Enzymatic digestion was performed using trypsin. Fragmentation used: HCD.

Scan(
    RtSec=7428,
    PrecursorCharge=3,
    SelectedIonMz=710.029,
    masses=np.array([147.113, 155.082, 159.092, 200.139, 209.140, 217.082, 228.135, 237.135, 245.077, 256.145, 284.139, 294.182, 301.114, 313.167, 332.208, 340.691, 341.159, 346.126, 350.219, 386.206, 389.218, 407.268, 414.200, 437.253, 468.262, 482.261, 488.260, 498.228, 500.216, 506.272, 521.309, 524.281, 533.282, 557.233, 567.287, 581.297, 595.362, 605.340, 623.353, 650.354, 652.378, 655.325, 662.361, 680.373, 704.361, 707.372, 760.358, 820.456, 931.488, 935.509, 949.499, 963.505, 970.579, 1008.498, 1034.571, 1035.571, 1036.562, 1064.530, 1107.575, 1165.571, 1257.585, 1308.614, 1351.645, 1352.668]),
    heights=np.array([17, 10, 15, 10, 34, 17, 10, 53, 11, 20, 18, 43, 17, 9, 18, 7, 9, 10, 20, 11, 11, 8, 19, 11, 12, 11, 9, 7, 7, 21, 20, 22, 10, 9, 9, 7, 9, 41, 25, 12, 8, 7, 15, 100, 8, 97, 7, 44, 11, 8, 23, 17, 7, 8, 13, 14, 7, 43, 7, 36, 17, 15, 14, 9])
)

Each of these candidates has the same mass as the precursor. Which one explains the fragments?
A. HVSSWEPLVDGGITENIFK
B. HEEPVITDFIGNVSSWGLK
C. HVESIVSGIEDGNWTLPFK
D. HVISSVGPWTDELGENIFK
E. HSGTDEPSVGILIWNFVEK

D, peptide HVISSVGPWTDELGENIFK.

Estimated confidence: almost certain
Peak identities:
* 147.113 = y1
* 294.182 = y2
* 407.268 = y3
* 521.309 = y4
* 650.354 = y5
* 707.372 = y6
* 820.456 = y7
* 949.499 = y8
* 1064.530 = y9
* 1165.571 = y10
* 1351.645 = y11
* 237.135 = b2
* 350.219 = b3
* 437.253 = b4
* 524.281 = b5
* 623.353 = b6
* 680.373 = b7
* 340.691 = b7++
* 389.218 = b8++
* 963.505 = b9
* 482.261 = b9++
* 1308.614 = b12
* 931.488 = y8-H2O
* 332.208 = b3-H2O
* 506.272 = b5-H2O
* 605.340 = b6-H2O
* 662.361 = b7-H2O
* 581.297 = b11-H2O++
* 209.140 = a2
* 652.378 = a7
* 935.509 = a9
* 704.361 = prec-NH3+++
* 155.082 = internal-GP
* 200.139 = internal-NI-CO
* 217.082 = internal-TD
* 228.135 = internal-NI
* 245.077 = internal-DE
* 256.145 = internal-PW-CO
* 284.139 = internal-PW
* 301.114 = internal-GEN
* 341.159 = internal-GPW
* 346.126 = internal-TDE
* 414.200 = internal-LGEN
* 500.216 = internal-PWTD
* 159.092 = immonium W